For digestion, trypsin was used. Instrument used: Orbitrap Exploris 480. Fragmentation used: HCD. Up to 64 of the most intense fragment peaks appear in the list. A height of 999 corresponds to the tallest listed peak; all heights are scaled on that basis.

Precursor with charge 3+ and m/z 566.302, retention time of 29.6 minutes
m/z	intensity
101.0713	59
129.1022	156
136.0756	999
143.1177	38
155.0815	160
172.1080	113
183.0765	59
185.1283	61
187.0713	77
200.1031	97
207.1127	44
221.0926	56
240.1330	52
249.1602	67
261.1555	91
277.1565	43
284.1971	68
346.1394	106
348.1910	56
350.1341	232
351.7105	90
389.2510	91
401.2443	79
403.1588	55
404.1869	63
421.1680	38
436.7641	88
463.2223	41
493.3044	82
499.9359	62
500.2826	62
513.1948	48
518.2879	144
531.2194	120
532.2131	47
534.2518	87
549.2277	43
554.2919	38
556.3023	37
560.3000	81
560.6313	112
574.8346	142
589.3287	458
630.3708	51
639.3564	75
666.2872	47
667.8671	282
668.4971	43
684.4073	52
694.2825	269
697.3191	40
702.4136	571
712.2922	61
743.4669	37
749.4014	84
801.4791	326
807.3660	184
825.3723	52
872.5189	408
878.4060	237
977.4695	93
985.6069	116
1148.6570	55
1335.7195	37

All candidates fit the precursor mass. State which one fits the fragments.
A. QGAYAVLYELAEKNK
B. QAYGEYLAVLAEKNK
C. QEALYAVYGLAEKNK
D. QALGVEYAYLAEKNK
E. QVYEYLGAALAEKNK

B, sequence QAYGEYLAVLAEKNK. b and y ions matched: 7 for A, 21 for B, 6 for C, 8 for D and 6 for E.

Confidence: 0.99
Fragment ions:
immonium Y 136.08
y6 702.41
y5 589.33
y8 872.52
y7 801.48
y12^2 667.87
b6-18 694.28
b8-18 878.41
int(YGE) 350.13
b7-18 807.37
y1-18 129.10
y4 518.29
y10^2 574.83
b5-18 531.22
y9 985.61
a2 172.11
parent-17^3 560.63
b3-17 346.14
b2 200.10
b9-18 977.47
y2 261.16
y3 389.25
y6^2 351.71
y8^2 436.76
y13^2 749.40
y9^2 493.30
parent-18^3 560.30
y7^2 401.24
int(GE) 187.07
y11^2 639.36
int(LAV) 284.20
int(YL-28) 249.16
y4-18 500.28
y13^3 499.94
int(LA) 185.13
b6 712.29
a1 101.07
b2-17 183.08
int(YG) 221.09
int(YLA) 348.19
b4-17 403.16
y10 1148.66
b7 825.37
y6-18 684.41
int(YGEY) 513.19
int(YL) 277.16
b5 549.23
int(AYGE) 421.17